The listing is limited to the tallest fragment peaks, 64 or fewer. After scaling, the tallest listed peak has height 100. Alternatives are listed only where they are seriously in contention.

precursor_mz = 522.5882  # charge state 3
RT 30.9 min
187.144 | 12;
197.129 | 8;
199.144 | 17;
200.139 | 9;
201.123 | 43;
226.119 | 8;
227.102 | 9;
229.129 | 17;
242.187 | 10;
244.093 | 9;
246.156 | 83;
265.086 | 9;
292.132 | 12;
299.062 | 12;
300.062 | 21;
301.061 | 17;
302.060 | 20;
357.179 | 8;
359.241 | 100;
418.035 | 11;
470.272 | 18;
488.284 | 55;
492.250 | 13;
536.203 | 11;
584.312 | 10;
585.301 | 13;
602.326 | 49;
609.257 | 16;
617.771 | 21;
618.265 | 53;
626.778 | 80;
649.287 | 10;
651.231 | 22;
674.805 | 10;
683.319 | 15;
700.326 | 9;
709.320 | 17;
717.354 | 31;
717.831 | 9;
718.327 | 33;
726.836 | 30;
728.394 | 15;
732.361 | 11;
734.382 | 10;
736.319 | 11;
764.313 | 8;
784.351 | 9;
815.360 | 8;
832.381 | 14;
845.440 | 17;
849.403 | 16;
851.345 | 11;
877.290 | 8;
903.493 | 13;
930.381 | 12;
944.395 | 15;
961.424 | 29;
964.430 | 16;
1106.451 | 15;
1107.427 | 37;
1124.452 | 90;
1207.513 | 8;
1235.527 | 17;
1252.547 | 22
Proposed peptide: LSIKM[+31.9898]EDDNEIAR
ID confidence: fairly high
Close rivals: none
Modified residues: dioxidation on M5
Formula: C63H108N18O26S
Matched intensity: 76%
Backbone bonds with an ion: 11 of 12
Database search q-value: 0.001
Source protein: Uncharacterized protein (CT1940, Q8KB51)
Residues: 427-439
Organism: Chlorobaculum tepidum
Observed mass: 1564.743 Da
Residues the ladder does not order: A12-R13
Fragment matches: 246.156 = y2, 359.241 = y3, 488.284 = y4, 602.326 = y5, 717.354 = y6, 832.381 = y7, 961.424 = y8, 1124.452 = y9, 1252.547 = y10, 626.778 = y10 2+, 683.319 = y11 2+, 726.836 = y12 2+, 201.123 = b2, 734.382 = b6, 849.403 = b7, 964.430 = b8, 1207.513 = b10, 229.129 = y2-NH3, 470.272 = y4-H2O, 584.312 = y5-H2O, 585.301 = y5-NH3, 700.326 = y6-NH3, 815.360 = y7-NH3, 944.395 = y8-NH3, 1106.451 = y9-H2O, 1107.427 = y9-NH3, 1235.527 = y10-NH3, 617.771 = y10-H2O 2+, 618.265 = y10-NH3 2+, 674.805 = y11-NH3 2+, 717.831 = y12-H2O 2+, 718.327 = y12-NH3 2+, 242.187 = internal-IK, 244.093 = internal-NE, 292.132 = internal-KM[+31.9898], 357.179 = internal-NEI, 492.250 = internal-SIKM[+31.9898], 536.203 = internal-KM[+31.9898]ED

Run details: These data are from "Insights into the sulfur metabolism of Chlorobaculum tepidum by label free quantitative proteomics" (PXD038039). This sample is of Chlorobaculum tepidum TLS origin. Recorded for this sample: material: extracellular sulfur globules; time: 40 hours post incubation. Cleaved with trypsin. The experiment used HCD for fragmentation.